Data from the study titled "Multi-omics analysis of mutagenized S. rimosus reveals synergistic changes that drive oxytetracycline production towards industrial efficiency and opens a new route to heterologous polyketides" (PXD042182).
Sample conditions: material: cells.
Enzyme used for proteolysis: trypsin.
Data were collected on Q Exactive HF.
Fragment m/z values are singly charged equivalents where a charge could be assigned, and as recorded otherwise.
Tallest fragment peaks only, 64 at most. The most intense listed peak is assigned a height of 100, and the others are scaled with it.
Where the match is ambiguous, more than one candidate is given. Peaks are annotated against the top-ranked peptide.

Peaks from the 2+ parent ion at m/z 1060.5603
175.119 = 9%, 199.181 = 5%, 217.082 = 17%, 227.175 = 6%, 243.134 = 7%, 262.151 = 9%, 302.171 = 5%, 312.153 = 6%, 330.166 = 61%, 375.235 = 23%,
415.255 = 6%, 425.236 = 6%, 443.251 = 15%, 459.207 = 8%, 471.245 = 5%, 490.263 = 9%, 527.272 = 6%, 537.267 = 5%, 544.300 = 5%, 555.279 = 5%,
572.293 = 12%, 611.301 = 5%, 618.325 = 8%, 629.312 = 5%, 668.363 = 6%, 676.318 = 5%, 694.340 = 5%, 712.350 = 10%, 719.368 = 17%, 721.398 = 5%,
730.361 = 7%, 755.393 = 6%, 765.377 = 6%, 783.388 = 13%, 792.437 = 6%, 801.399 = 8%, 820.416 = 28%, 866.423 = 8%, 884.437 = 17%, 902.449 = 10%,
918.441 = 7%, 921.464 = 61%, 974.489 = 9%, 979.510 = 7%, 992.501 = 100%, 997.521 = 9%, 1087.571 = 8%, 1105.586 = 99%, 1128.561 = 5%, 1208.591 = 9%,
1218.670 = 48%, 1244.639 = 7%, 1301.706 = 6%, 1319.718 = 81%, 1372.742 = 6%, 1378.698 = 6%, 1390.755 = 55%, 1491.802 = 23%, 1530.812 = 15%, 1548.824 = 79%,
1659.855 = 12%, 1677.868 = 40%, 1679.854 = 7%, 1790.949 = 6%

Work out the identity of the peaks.
175.119 y1+ +R
262.151 y2+ +S
375.235 y3+ +L
490.263 y4+ +D
618.325 y5+ +Q
719.368 y6+ +T
820.416 y7+ +T
921.464 y8+ +T
992.501 y9+ +A
1105.586 y10+ +L
1218.670 y11+ +L
1319.718 y12+ +T
1390.755 y13+ +A
1491.802 y14+ +T
1548.824 y15+ +G
1677.868 y16+ +E
1790.949 y17+ +L
217.082 b2+ +TD
330.166 b3+ +L
443.251 b4+ +L
572.293 b5+ +E
629.312 b6+ +G
730.361 b7+ +T
801.399 b8+ +A
902.449 b9+ +T
974.489 y9-H2O+
1087.571 y10-H2O+
1301.706 y12-H2O+
1372.742 y13-H2O+
1530.812 y15-H2O+
1659.855 y16-H2O+
312.153 b3-H2O+
425.236 b4-H2O+
611.301 b6-H2O+
712.350 b7-H2O+
783.388 b8-H2O+
884.437 b9-H2O+
997.521 b10-H2O+
302.171 a3+
415.255 a4+
544.300 a5+
199.181 int(LL-CO)
227.175 int(LL)
243.134 int(LE)
471.245 int(DLLE)

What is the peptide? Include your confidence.
TDLLEGTATLLATTTQDLSR
Assignment confidence: high, 99%

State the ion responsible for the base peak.
The peak at m/z 992.501 is y9+: the last 9 residues (ATTTQDLSR), charge 1+.